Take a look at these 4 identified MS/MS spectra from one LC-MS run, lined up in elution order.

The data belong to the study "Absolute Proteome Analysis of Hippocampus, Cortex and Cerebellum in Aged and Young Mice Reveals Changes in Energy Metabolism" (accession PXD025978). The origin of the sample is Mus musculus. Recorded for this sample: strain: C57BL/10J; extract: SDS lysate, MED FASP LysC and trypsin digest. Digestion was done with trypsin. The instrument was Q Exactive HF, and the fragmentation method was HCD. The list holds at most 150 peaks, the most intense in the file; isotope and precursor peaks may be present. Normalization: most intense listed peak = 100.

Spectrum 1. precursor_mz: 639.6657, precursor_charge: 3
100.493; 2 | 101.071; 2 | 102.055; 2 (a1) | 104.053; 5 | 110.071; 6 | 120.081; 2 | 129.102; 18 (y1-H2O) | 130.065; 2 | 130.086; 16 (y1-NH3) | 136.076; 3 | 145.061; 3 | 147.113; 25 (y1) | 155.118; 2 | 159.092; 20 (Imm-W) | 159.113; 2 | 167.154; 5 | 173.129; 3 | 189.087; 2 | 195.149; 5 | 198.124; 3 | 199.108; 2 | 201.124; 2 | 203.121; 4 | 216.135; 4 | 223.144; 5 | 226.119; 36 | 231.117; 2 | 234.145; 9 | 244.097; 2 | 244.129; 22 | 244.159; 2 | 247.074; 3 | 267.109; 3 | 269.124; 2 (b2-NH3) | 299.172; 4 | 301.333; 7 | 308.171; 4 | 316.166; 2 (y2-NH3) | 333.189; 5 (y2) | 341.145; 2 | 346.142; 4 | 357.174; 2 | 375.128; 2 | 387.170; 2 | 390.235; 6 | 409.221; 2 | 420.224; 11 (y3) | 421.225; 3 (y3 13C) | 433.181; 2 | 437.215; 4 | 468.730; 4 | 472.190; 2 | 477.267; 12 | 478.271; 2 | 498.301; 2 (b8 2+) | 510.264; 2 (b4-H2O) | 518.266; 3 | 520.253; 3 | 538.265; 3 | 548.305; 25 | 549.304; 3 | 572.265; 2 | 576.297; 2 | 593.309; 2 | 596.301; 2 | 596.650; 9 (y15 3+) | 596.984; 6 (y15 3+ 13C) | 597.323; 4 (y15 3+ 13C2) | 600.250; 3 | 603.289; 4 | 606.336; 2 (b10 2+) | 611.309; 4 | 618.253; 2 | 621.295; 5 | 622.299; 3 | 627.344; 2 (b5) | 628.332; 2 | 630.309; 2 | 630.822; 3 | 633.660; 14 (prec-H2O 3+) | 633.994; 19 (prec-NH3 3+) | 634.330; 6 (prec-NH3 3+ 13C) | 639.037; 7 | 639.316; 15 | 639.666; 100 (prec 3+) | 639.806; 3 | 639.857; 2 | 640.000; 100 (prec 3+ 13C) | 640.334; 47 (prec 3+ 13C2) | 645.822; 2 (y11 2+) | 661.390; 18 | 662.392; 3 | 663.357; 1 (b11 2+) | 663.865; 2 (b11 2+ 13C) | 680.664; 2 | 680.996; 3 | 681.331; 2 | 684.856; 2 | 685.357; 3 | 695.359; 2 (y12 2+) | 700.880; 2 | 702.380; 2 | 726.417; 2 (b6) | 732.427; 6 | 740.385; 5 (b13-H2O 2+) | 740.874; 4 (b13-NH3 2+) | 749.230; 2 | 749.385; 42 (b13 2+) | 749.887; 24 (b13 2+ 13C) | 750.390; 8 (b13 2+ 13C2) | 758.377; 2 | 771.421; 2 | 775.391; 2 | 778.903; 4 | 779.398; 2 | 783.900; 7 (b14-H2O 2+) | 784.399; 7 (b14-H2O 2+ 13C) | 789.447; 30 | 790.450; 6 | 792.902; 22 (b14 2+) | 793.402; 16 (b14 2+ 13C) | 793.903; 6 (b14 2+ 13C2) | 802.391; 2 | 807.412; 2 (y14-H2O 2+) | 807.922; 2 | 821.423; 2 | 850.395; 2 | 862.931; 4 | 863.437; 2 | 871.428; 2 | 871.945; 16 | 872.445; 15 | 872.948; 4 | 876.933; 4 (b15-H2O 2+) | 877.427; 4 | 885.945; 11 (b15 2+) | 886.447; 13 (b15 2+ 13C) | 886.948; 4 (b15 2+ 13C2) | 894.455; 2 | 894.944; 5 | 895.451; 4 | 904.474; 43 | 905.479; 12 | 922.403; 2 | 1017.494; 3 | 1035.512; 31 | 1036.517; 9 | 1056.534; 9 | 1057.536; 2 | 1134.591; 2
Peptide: ERELVVLRSENGDSWK 0.90
Formula: C82H133N25O28
Theoretical neutral mass: 1915.9752 Da
Precursor error: +0.0 ppm
Intensity explained: 51%
Cleavages seen: 10 of 15
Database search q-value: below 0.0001
Protein match: Ankyrin-2 (Ank2, Q8C8R3)
Protein positions: 1058-1073
Observed mass: 1915.975 Da
Likely also present: GSVMDGAIASGVSK/2 at m/z 639.82, with 145.061 b2, 234.145 y2, 244.129 b3, 390.235 y4, 477.267 y5, 548.305 y6, 618.253 b7, 661.390 y7, 732.427 y8, 789.447 y9, 904.474 y10, 1035.512 y11

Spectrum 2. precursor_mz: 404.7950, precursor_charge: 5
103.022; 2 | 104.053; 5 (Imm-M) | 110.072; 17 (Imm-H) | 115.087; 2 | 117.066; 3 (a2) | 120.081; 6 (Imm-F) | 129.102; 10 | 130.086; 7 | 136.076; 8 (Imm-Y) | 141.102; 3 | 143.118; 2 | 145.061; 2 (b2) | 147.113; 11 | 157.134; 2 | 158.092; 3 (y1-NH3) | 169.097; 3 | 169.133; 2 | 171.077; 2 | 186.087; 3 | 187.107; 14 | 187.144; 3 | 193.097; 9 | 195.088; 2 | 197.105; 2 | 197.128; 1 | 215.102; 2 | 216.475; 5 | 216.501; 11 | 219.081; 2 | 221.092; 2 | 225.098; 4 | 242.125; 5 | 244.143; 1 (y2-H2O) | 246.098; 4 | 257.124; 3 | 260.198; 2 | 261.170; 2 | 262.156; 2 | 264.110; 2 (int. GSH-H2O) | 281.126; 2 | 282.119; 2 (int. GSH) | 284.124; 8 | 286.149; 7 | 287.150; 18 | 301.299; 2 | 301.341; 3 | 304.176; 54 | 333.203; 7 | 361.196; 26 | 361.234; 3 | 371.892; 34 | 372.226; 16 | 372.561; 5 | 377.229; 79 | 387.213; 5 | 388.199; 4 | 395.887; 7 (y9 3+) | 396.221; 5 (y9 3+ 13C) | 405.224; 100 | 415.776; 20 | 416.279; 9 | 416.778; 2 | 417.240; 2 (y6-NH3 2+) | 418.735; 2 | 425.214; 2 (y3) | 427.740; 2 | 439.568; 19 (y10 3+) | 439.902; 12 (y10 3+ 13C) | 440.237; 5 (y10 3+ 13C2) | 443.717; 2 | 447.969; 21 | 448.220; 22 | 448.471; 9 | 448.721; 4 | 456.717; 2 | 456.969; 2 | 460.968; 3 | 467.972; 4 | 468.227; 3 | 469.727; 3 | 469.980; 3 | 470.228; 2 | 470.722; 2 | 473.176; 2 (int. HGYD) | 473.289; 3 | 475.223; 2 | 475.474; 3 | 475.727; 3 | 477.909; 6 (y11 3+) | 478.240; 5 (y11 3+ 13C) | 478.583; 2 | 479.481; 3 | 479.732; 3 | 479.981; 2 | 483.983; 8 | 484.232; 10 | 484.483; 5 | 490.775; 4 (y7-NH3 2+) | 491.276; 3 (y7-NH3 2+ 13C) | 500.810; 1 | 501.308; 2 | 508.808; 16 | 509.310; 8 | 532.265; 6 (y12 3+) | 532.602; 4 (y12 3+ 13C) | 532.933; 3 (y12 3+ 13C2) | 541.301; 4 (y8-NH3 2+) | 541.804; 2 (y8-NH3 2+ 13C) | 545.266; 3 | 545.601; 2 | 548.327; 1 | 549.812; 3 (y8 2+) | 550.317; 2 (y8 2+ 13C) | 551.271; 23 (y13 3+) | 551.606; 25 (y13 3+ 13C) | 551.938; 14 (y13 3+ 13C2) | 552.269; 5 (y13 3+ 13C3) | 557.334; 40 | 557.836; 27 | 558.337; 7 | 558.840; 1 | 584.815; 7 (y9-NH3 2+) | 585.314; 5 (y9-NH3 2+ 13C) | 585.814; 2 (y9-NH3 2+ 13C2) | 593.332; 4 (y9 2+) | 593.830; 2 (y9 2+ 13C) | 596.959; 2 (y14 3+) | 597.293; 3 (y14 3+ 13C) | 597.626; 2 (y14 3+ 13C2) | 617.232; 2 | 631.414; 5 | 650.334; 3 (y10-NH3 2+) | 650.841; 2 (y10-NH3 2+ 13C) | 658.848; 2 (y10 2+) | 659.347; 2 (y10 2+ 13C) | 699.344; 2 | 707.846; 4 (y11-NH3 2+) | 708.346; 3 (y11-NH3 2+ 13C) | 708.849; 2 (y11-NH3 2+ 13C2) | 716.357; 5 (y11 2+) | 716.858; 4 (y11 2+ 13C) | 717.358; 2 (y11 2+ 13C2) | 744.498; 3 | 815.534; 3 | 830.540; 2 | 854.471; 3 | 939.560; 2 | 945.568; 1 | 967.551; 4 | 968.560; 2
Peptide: SGSHGYDMSTFIRRYSR 0.99
Formula: C86H130N28O27S
Theoretical neutral mass: 2018.9381 Da
Precursor error: +0.3 ppm
Intensity explained: 25%
Cleavages seen: 9 of 16
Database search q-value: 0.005
Protein match: Clathrin coat assembly protein AP180 (Snap91, Q61548)
Protein positions: 113-129
Observed mass: 2018.939 Da

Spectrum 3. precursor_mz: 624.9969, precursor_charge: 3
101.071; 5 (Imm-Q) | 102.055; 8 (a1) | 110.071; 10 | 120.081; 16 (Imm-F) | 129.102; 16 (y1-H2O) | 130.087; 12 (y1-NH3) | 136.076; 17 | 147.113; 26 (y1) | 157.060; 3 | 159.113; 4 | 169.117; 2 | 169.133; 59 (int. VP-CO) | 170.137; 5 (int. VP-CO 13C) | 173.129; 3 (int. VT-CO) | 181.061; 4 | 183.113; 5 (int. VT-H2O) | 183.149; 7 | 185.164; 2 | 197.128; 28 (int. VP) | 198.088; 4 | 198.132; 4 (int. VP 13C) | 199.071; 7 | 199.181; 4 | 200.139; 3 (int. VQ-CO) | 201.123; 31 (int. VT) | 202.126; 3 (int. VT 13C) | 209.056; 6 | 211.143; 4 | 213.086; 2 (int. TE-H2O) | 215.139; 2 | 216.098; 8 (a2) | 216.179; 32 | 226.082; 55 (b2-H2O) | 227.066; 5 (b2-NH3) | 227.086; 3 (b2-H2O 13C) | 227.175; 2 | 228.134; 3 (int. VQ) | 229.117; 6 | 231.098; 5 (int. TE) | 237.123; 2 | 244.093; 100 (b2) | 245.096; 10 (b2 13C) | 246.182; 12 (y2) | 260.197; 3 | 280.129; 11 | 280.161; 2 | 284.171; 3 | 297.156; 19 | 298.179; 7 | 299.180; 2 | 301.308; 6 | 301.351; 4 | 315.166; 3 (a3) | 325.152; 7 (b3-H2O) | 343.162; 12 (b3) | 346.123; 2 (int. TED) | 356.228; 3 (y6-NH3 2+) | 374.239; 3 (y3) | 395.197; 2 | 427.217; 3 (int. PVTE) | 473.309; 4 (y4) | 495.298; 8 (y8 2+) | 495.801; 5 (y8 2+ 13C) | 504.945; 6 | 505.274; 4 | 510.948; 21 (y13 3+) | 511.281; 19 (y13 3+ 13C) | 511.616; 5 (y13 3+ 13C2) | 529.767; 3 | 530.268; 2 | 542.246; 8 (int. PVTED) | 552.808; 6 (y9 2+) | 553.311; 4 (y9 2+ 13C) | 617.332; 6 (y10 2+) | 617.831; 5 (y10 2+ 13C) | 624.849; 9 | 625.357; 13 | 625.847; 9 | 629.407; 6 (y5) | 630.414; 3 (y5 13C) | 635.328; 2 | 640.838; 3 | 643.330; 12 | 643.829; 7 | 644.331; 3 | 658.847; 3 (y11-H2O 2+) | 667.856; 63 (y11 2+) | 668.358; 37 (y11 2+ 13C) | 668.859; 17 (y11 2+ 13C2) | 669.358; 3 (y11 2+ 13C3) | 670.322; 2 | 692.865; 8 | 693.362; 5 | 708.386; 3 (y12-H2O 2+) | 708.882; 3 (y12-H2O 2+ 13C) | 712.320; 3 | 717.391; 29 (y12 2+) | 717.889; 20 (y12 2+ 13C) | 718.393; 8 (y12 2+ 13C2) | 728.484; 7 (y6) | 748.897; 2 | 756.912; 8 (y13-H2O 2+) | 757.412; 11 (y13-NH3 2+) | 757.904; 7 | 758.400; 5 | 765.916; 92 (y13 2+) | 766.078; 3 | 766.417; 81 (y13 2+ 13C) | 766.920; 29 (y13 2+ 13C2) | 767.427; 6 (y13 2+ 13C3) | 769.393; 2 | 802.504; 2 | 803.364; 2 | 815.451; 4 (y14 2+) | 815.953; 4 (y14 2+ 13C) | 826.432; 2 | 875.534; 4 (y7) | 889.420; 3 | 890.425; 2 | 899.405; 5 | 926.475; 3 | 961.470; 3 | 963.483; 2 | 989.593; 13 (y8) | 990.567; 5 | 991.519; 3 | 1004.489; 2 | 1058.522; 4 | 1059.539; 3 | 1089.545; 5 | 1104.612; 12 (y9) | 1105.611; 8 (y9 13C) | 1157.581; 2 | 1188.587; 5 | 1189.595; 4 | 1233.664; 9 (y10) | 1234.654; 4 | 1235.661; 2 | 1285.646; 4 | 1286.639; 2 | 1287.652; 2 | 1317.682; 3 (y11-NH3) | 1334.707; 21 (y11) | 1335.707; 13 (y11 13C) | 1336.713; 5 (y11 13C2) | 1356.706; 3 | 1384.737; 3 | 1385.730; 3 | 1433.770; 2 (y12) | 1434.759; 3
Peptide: ENVPVTEDNFVRVQVK 0.99
Formula: C82H133N23O27
Theoretical neutral mass: 1871.9741 Da
Precursor error: -2.8 ppm
Intensity explained: 74%
Cleavages seen: 14 of 15
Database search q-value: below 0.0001
Protein match: Quinone oxidoreductase-like protein 1 (Cryzl1, Q921W4)
Protein positions: 23-38
Observed mass: 1871.969 Da

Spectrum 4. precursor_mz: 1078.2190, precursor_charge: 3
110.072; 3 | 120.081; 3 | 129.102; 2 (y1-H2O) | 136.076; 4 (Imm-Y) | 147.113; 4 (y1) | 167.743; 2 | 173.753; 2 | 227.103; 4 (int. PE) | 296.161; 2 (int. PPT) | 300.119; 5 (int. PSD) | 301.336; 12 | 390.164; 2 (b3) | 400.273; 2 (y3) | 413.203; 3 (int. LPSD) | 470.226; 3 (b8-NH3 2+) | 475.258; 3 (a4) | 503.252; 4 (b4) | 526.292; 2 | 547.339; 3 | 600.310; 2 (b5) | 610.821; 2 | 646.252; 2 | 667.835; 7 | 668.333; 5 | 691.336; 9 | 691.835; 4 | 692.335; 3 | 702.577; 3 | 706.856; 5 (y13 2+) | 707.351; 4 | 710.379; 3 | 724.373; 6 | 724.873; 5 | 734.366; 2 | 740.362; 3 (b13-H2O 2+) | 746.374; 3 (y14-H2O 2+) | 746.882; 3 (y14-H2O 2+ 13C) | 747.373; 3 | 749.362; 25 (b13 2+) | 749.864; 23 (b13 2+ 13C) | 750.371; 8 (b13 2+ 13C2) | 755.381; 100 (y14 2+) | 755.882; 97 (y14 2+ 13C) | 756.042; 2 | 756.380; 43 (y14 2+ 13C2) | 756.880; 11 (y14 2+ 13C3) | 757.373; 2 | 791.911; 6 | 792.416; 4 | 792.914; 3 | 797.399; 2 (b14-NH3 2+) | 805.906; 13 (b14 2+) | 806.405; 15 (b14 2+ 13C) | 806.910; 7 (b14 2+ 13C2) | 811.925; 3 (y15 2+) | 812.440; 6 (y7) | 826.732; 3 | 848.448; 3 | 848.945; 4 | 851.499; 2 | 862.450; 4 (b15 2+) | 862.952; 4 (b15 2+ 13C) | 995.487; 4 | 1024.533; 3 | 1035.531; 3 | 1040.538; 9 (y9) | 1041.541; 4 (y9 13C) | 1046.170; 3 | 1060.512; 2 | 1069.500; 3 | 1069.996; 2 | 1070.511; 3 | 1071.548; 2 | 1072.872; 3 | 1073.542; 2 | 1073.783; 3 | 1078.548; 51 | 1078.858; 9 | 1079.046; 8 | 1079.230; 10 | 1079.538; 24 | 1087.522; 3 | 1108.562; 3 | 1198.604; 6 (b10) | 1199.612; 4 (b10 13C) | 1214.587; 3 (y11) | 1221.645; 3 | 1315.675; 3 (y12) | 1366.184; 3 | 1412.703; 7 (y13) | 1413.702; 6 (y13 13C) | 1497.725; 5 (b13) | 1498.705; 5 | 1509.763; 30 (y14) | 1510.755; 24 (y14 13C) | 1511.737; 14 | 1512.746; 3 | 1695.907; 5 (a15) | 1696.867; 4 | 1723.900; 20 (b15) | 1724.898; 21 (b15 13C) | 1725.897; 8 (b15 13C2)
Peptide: YPELPAREELPSDLLPPTSSPMPSPMPRK 0.99
Formula: C144H230N36O44S2
Theoretical neutral mass: 3231.6308 Da
Precursor error: +1.3 ppm
Intensity explained: 67%
Cleavages seen: 14 of 28
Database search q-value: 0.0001
Observed mass: 3231.635 Da